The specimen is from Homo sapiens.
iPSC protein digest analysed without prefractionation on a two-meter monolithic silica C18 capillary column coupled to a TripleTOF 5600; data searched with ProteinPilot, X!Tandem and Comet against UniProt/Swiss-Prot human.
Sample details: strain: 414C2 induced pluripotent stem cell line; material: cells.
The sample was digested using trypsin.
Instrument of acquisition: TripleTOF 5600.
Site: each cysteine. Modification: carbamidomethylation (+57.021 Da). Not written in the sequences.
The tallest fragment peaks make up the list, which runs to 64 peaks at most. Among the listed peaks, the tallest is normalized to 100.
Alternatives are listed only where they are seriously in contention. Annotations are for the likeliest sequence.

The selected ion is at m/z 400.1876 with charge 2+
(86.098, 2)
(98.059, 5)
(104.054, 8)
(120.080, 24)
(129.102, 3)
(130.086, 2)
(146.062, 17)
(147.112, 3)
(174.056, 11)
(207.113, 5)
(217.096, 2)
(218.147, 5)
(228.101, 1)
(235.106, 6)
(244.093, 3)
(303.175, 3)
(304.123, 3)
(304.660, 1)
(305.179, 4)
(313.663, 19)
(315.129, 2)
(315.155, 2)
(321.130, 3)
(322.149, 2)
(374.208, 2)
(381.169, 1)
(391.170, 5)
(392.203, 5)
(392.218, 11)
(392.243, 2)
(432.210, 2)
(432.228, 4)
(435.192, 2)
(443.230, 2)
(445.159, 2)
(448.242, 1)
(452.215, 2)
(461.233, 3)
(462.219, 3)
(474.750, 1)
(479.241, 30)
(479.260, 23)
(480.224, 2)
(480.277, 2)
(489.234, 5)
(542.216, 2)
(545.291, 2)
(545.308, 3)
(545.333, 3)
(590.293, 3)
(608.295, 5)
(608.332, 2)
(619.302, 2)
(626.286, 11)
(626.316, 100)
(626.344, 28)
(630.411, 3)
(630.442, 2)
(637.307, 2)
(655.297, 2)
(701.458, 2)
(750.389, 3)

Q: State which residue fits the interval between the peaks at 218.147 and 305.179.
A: The peaks are 87.032 apart, matching serine (S) with residue mass 87.032.

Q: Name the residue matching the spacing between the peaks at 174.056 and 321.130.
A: Peak-to-peak difference 147.074; matches phenylalanine (F), residue mass 147.068.

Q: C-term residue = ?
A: Lysine [K].

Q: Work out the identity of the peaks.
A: y1 147.112; y2 218.147; y3 305.179; y4 392.218; y5 479.241; y6 626.316; y6(2+) 313.663; b1 174.056; b2 321.130; y1-H2O 129.102; y1-NH3 130.086; y4-H2O 374.208; y5-H2O 461.233; y5-NH3 462.219; y6-H2O 608.295; y6-H2O(2+) 304.660; a1 146.062; internal-FS-CO 207.113; internal-FS-H2O 217.096; internal-FS 235.106; imm. M 104.054; imm. F 120.080

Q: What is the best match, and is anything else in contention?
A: [Acetyl]-MFSSSAK (99%)

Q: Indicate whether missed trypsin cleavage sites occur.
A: No missed cleavages.

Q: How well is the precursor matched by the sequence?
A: The m/z should be 400.1864 in theory, so the error is +3.1 ppm.

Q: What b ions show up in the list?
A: b1 and b2.